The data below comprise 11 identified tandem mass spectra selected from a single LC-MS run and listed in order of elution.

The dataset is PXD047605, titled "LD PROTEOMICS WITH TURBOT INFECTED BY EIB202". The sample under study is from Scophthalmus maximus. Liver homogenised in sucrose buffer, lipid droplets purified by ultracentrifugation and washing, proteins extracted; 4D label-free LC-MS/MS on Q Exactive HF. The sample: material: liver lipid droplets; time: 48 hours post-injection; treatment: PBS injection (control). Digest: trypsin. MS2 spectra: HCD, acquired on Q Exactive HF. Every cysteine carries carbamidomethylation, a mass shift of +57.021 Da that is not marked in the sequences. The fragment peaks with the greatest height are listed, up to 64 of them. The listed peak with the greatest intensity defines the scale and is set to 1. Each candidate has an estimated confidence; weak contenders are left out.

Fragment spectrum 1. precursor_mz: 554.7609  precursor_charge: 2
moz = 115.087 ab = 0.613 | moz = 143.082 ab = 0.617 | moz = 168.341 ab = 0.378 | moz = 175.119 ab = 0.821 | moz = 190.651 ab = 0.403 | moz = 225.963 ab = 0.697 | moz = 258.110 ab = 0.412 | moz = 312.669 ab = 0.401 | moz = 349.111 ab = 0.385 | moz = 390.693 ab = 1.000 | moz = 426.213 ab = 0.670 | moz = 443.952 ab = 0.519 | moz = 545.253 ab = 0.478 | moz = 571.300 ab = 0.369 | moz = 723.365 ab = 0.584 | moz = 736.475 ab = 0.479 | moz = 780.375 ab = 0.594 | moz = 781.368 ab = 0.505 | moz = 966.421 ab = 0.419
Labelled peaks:
175.119,y1 +R
723.365,y6
780.375,y7 +G
390.693,y7(2+)
426.213,y8(2+) +A
966.421,y9 +D
143.082,b2 +AA
258.110,b3 +D
115.087,a2
Peptide call: AADAGPAHQDR
Probability correct: 99%
Monoisotopic mass: 1107.5057 Da
Backbone bonds with an ion: 5 of 10
Order taken from the database: P6-D10

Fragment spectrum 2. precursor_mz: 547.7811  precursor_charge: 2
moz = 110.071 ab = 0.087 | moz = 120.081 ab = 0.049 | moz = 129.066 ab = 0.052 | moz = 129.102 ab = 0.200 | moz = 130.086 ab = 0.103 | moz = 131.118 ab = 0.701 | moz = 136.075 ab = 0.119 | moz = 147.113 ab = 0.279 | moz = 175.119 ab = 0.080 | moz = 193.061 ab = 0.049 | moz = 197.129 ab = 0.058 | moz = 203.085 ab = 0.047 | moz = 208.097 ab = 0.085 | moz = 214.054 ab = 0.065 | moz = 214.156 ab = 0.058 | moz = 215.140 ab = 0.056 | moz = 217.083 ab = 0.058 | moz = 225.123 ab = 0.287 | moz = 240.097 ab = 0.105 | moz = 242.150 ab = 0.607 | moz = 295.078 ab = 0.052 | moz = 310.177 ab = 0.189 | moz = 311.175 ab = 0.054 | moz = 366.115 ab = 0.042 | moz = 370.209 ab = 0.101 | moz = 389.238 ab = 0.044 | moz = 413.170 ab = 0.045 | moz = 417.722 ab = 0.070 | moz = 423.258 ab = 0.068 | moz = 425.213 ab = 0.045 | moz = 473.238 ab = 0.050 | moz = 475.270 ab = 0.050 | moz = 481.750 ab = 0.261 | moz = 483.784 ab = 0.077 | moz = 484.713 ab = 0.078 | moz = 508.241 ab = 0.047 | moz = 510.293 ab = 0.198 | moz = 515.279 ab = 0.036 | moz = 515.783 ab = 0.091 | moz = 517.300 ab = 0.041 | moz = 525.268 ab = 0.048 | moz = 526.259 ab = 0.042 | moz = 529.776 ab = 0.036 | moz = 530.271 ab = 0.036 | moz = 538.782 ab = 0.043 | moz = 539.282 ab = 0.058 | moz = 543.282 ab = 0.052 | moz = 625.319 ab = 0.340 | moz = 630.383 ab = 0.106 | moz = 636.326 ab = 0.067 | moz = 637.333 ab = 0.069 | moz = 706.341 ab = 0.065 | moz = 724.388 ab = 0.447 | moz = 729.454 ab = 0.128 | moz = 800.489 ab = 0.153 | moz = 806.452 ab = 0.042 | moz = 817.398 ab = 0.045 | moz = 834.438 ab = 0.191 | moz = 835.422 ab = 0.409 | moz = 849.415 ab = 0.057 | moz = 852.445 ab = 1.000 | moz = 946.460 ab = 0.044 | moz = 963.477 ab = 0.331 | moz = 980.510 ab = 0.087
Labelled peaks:
147.113,y1 +K
389.238,y3 +IE
517.300,y4 +Q
630.383,y5 +I
729.454,y6 +V
800.489,y7 +A
295.078,b2 +M(ox)M(ox)
366.115,b3 +A
129.102,y1-18
130.086,y1-17
515.783,p-64(2+)
538.782,p-18(2+)
539.282,p-18(2+) M+1
Peptide call: M(ox)M(ox)AVIQIEK
Probability correct: 90%
Monoisotopic mass: 1093.5512 Da
Backbone bonds with an ion: 6 of 8
Order taken from the database: I7-E8
Probably mixed in: LQQVDSLYK (2+, m/z 547.30): b2 242.150, y2 310.177, b3 370.209, y3 423.258, y4 510.293, y5 625.319, y6 724.388, y7 852.445, y8 980.510

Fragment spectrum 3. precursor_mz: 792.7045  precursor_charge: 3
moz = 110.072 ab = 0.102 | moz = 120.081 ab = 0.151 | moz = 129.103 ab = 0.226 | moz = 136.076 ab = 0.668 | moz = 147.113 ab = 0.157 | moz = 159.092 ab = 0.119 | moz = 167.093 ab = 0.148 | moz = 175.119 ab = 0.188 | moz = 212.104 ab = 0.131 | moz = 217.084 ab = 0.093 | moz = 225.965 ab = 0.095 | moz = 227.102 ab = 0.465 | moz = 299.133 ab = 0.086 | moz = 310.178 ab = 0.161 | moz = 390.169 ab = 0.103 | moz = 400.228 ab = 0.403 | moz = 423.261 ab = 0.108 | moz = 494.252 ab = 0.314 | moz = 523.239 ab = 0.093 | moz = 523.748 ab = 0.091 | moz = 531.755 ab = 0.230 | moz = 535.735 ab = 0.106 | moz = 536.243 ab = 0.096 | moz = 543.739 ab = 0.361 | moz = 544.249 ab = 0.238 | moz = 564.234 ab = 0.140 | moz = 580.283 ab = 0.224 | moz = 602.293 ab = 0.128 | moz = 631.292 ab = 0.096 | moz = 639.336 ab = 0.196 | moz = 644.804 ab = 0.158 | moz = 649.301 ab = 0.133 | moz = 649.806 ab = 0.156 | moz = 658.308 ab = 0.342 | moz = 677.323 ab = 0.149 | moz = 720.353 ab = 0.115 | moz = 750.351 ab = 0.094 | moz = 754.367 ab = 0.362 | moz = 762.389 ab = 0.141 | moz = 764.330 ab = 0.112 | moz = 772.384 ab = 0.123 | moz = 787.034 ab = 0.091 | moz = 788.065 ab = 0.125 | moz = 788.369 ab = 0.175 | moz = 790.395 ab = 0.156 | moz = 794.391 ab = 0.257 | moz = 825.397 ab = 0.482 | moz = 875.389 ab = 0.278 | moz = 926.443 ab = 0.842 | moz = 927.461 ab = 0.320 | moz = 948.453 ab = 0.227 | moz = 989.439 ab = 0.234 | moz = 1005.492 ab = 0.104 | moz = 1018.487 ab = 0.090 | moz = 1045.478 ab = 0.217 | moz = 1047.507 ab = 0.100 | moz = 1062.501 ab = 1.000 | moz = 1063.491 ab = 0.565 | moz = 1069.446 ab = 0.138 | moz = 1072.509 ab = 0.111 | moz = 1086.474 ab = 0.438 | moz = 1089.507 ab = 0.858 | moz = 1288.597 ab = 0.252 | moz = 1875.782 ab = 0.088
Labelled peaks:
175.119,y1 +R
400.228,y3 +PQ
602.293,y5 +SD
788.369,y7 +GE
875.389,y8 +S
989.439,y9 +N
1086.474,y10 +P
543.739,y10(2+)
564.234,b5
677.323,b6 +I
790.395,b7 +L
1069.446,y10-17
772.384,b7-18
536.243,a5
787.034,p-17(3+)
Peptide call: STDM(ox)IILLTDGNPNSGESDPQR
Probability correct: 90%
Monoisotopic mass: 2375.0911 Da
Backbone bonds with an ion: 10 of 21
Order taken from the database: S1-I5, L8-N12, G16-E17, S18-D19, P20-Q21

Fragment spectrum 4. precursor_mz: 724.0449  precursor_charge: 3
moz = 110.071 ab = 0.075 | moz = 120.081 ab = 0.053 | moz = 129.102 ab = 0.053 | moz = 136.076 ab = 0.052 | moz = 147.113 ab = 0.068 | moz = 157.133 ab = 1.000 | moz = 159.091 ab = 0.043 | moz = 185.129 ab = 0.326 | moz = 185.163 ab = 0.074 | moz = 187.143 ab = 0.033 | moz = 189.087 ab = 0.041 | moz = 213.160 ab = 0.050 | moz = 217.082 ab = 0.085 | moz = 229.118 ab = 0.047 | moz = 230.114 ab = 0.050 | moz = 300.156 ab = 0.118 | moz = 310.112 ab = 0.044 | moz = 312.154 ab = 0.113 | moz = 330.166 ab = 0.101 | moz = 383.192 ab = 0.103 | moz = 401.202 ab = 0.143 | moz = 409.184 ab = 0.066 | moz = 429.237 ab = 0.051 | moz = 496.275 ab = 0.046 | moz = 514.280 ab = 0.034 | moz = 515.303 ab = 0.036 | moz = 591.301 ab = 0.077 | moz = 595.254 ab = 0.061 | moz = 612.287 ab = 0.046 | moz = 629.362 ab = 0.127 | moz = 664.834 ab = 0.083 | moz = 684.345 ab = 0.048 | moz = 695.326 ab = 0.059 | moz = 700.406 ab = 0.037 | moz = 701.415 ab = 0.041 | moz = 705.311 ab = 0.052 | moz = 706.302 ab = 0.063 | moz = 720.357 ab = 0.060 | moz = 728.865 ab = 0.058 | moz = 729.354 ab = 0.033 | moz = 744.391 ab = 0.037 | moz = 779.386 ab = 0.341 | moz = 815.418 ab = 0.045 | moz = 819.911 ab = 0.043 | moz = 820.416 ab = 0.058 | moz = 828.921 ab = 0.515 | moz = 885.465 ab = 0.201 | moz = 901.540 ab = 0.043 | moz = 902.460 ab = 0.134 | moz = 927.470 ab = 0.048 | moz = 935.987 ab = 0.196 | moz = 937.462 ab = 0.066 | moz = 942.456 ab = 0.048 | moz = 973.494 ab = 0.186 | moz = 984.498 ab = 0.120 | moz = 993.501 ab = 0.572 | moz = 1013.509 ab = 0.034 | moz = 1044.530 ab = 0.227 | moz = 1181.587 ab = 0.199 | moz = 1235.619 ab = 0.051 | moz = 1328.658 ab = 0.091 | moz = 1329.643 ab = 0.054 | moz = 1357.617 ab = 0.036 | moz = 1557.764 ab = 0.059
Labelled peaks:
147.113,y1 +K
629.362,y6
744.391,y7 +D
815.418,y8 +A
902.460,y9 +S
973.494,y10 +A
1044.530,y11 +A
1181.587,y12 +H
591.301,y12(2+)
1328.658,y13 +F
664.834,y13(2+)
728.865,y14(2+) +Q
1557.764,y15 +T
779.386,y15(2+)
828.921,y16(2+) +V
885.465,y17(2+) +L
935.987,y18(2+) +T
993.501,y19(2+) +D
185.129,b2 +AI
300.156,b3 +D
401.202,b4 +T
129.102,y1-18
720.357,y14-17(2+)
819.911,y16-18(2+)
820.416,y16-17(2+)
927.470,y18-17(2+)
984.498,y19-18(2+)
383.192,b4-18
496.275,b5-18
157.133,a2
189.087,internal-DT-28
213.160,internal-LV
217.082,internal-DT
229.118,internal-ID
230.114,internal-TQ
312.154,internal-IDT-18
330.166,internal-IDT
429.237,internal-DTLV
110.071,imm(H)
120.081,imm(F)
Peptide call: AIDTLVTQFHAASADNGPTLK
Probability correct: 99%
Monoisotopic mass: 2169.1066 Da
Backbone bonds with an ion: 15 of 20
Order taken from the database: A1-I2, N16-L20

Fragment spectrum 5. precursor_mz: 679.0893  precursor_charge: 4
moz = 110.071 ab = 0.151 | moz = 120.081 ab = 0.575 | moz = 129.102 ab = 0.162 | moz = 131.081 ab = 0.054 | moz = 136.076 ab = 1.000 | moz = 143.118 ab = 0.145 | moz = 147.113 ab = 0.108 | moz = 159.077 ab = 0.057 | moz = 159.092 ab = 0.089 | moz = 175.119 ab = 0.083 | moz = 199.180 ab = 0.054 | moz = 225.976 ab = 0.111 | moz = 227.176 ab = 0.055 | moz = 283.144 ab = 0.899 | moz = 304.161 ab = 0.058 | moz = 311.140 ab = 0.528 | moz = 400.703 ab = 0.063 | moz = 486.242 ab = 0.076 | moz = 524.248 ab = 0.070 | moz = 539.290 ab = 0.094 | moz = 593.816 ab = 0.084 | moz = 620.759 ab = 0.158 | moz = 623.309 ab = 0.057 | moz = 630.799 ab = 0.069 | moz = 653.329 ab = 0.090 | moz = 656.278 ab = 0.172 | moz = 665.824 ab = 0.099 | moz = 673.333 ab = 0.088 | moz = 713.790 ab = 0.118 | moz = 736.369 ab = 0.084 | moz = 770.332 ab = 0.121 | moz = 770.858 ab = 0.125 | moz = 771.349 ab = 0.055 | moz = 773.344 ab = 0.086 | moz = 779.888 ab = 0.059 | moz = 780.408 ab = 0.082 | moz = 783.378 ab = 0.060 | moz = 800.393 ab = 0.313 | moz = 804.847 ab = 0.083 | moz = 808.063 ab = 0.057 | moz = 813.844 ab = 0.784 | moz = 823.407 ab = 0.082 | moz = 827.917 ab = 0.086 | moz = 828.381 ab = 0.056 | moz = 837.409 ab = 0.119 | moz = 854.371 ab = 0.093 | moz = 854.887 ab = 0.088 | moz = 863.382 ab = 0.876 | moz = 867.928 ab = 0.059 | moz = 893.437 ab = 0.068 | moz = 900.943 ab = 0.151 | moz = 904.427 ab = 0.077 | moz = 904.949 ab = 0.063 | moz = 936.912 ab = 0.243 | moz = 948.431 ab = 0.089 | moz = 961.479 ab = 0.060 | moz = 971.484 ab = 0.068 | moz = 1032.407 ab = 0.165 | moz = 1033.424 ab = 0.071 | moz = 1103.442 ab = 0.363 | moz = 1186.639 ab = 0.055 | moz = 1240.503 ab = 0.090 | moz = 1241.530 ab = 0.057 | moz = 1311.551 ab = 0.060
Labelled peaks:
147.113,y1 +K
539.290,y4 +TYQ
653.329,y5 +N
800.393,y6 +F
400.703,y6(2+)
736.369,b13(2+)
779.888,b14(2+) +S
900.943,b17(2+) +NAG
129.102,y1-18
783.378,y6-17
827.917,b15-18(2+)
828.381,b15-17(2+)
110.071,imm(H)
120.081,imm(F)
136.076,imm(Y)
Peptide call: GQEEIHIHAPM(ox)VISNAGIFNTYQK
Probability correct: 90%
Monoisotopic mass: 2712.3330 Da
Backbone bonds with an ion: 7 of 23
Order taken from the database: G1-I13, N15-G17, T21-Q23

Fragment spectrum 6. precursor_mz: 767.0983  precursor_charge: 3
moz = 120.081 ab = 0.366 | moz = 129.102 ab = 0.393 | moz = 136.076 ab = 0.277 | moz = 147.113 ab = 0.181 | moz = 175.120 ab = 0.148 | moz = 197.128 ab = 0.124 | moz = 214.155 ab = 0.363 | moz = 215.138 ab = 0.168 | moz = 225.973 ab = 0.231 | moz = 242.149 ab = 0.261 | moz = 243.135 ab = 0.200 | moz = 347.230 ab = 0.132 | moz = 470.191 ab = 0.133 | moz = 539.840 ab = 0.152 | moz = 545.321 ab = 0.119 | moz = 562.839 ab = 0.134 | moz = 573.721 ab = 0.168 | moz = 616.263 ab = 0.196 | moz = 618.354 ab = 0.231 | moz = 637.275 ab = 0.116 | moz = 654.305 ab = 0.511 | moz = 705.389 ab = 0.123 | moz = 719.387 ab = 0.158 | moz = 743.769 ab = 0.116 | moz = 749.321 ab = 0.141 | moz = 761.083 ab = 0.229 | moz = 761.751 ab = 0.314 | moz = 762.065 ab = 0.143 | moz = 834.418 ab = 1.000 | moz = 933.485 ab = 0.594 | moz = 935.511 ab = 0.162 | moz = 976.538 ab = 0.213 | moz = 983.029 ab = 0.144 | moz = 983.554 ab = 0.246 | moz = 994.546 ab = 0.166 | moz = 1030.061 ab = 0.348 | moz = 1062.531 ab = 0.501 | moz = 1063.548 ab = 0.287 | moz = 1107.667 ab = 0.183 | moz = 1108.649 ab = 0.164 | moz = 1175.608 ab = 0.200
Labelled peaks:
147.113,y1 +K
347.230,y3 +TV
719.387,y7
834.418,y8 +D
933.485,y9 +V
1062.531,y10 +E
1175.608,y11 +I
242.149,b2 +QL
562.839,b11(2+)
129.102,y1-18
215.138,y4-17(2+)
994.546,b10-17
214.155,a2
761.083,p-18(3+)
243.135,internal-IE
Peptide call: QLAGLTKPTTIIEVDGDTVTVK
Probability correct: 90%
Monoisotopic mass: 2298.2682 Da
Backbone bonds with an ion: 8 of 21
Order taken from the database: Q1-L2, A3-I11, G16-V19, T20-V21

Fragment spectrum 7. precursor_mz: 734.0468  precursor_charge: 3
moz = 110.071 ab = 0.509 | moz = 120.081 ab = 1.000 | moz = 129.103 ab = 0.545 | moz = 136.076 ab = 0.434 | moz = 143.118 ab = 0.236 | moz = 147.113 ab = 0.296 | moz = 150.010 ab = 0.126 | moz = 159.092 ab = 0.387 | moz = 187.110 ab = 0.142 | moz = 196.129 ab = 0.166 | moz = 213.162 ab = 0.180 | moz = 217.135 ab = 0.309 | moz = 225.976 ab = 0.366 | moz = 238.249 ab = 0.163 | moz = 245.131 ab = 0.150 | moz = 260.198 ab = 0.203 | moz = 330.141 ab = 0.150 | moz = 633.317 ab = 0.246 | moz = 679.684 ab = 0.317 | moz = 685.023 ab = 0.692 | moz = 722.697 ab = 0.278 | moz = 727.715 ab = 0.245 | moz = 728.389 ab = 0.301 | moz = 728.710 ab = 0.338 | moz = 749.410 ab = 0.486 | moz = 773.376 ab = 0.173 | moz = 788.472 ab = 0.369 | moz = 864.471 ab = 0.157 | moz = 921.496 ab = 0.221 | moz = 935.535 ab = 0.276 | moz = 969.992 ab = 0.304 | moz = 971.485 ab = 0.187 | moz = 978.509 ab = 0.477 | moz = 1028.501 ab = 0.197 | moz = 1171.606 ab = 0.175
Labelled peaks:
147.113,y1 +K
260.198,y2 +L
788.472,y6
935.535,y7 +F
749.410,y12(2+)
864.471,y14(2+) +TE
921.496,y15(2+) +N
978.509,y16(2+) +N
685.023,y17(3+) +P
245.131,b2 +FP
129.103,y1-18
969.992,y16-17(2+)
217.135,a2
330.141,internal-NNT
110.071,imm(H)
120.081,imm(F)
159.092,imm(W)
Peptide call: FPNNTEPITNHFITQWLK
Probability correct: 90%
Monoisotopic mass: 2199.1113 Da
Backbone bonds with an ion: 9 of 17
Order taken from the database: T5-E6, P7-H11, I13-W16

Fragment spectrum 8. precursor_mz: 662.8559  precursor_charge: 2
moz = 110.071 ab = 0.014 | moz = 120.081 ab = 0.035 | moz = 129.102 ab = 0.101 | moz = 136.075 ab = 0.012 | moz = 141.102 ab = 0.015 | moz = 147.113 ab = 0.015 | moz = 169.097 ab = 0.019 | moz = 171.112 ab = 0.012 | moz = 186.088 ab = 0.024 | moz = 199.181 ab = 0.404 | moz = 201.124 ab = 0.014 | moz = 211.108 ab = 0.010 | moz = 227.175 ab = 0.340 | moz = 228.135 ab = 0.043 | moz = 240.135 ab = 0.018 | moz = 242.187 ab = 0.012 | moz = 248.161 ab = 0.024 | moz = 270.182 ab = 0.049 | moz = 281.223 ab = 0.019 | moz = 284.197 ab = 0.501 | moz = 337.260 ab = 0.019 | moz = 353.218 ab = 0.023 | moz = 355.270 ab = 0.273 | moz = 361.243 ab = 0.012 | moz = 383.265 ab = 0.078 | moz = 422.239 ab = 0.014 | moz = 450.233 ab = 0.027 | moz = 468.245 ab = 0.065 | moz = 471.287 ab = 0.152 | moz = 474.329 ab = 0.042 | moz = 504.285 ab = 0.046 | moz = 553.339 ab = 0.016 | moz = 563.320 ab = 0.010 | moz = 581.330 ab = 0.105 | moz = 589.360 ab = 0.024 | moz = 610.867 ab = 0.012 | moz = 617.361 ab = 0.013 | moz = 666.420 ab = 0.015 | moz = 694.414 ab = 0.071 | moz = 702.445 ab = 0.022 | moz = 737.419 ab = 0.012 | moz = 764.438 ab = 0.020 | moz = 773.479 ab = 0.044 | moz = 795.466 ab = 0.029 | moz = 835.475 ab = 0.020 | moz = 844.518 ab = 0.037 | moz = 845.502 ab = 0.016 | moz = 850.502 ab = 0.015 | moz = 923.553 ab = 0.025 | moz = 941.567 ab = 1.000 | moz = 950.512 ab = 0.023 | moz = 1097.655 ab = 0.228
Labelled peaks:
147.113,y1 +K
504.285,y4 +PM(ox)L
764.438,y6 +FL
835.475,y7 +A
228.135,b2 +IN
129.102,y1-18
242.187,y2-18
211.108,b2-17
120.081,imm(F)
Peptide call: INFDAFLPM(ox)LK
Probability correct: 90%
Monoisotopic mass: 1323.6897 Da
Backbone bonds with an ion: 5 of 10
Order taken from the database: I1-N2, F3-D4, F6-L7, P8-L10
Probably mixed in: LIGVPAALDLITK (2+, m/z 662.42): b2 227.175, y2 248.161, b3 284.197, y3 361.243, b4 383.265, y4 474.329, y5 589.360, y6 702.445, y7 773.479, y8 844.518, b9 850.502, y9 941.567, y11 1097.655

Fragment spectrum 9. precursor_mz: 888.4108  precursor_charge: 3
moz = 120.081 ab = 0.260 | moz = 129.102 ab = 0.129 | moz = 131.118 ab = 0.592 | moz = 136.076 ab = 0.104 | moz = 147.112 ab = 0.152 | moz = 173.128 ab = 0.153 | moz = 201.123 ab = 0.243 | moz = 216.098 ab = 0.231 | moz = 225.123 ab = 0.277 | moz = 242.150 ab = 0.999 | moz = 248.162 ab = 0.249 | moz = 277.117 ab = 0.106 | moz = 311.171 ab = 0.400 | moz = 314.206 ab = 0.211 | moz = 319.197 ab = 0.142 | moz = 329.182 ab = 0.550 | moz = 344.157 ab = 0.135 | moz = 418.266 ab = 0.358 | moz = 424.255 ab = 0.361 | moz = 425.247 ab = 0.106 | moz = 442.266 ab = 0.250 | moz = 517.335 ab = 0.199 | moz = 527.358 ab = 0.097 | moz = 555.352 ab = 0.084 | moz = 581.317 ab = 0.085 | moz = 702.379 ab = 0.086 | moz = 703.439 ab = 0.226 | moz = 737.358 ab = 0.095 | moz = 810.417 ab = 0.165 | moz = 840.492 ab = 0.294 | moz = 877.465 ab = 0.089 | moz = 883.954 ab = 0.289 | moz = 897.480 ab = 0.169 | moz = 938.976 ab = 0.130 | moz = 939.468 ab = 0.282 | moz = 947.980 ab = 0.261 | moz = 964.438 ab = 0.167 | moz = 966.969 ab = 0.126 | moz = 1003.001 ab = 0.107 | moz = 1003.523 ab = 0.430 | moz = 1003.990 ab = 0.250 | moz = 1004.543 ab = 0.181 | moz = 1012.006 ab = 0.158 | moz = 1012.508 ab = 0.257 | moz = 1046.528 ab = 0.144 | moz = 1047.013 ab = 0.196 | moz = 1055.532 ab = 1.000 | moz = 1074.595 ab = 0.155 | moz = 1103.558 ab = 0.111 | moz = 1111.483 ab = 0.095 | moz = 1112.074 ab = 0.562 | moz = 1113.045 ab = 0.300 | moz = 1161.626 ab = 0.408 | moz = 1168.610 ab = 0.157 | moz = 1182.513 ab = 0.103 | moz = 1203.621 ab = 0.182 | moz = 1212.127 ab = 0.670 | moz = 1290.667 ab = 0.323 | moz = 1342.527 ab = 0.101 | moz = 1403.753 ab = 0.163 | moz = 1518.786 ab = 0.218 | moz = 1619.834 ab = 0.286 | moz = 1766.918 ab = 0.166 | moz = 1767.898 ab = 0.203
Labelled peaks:
147.112,y1 +K
248.162,y2 +T
319.197,y3 +A
418.266,y4 +V
964.438,y9
1111.483,y10 +M(ox)
1182.513,y11 +A
1342.527,y12 +C
277.117,b2 +FE
129.102,y1-18
201.123,y4-17(2+)
120.081,imm(F)
Peptide call: FEAGEDFLVTVLCAM(ox)GEECAVATK
Probability correct: 90%
Monoisotopic mass: 2662.1965 Da
Backbone bonds with an ion: 9 of 23
Order taken from the database: F1-E2, A3-L12, G16-A20
Probably mixed in: LQSLLSQQFTDLESAYHSVVGLTK (3+, m/z 888.80): b2 242.150, b3 329.182, b4 442.266, y5 517.335, b5 555.352, y7 703.439, y8 840.492, y10 1074.595, y11 1161.626, y12 1290.667, y13 1403.753, y14 1518.786, y15 1619.834

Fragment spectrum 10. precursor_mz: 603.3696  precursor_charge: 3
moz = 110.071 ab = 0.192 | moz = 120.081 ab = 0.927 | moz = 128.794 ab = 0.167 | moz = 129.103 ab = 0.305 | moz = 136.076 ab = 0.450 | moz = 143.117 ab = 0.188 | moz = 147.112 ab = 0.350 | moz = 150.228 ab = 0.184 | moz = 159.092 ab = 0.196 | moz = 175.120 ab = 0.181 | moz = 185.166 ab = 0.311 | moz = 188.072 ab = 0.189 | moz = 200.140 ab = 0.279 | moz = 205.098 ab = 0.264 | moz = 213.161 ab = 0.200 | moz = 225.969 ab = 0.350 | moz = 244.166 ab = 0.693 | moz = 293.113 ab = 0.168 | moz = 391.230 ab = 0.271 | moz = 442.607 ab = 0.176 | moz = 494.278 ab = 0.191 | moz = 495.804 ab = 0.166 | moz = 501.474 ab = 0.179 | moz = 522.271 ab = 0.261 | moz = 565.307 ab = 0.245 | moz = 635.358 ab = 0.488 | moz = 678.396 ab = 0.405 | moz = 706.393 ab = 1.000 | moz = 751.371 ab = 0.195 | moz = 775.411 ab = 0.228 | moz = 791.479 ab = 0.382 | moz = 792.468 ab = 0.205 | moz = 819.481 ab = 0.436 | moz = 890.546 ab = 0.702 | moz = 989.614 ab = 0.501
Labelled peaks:
147.112,y1 +K
244.166,y2 +P
391.230,y3 +F
522.271,y4 +M
635.358,y5 +I
706.393,y6 +A
819.481,y7 +L
565.307,b5
678.396,b6 +I
791.479,b7 +L
890.546,b8 +V
989.614,b9 +V
129.103,y1-18
185.166,internal-LV-28
213.161,internal-LV
110.071,imm(H)
120.081,imm(F)
Peptide call: ILSHNILVVLAIMFPK
Probability correct: 99%
Monoisotopic mass: 1807.0794 Da
Backbone bonds with an ion: 11 of 15
Order taken from the database: I1-N5

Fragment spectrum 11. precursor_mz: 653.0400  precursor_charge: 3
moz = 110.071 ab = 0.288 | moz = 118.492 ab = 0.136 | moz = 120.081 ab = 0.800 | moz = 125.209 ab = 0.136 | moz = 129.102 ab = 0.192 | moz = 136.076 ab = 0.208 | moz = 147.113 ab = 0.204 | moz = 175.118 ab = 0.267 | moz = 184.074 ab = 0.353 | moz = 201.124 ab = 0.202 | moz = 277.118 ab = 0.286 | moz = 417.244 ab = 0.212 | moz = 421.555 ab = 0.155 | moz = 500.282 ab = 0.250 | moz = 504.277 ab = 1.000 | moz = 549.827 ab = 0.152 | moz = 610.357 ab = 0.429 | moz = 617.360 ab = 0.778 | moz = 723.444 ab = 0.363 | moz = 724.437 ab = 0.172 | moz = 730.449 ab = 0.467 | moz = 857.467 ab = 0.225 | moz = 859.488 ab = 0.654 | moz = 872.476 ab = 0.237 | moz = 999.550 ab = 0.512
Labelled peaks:
175.118,y1 +R
417.244,y3 +IE
504.277,y4 +S
617.360,y5 +L
730.449,y6 +L
859.488,y7 +E
610.357,b7
723.444,b8 +I
999.550,b10 +FE
201.124,internal-LS
277.118,internal-FE
120.081,imm(F)
Peptide call: IPGGATLIFEVELLSIER
Probability correct: 99%
Monoisotopic mass: 1956.0932 Da
Backbone bonds with an ion: 9 of 17
Order taken from the database: I1-L7, F9-E10, I16-E17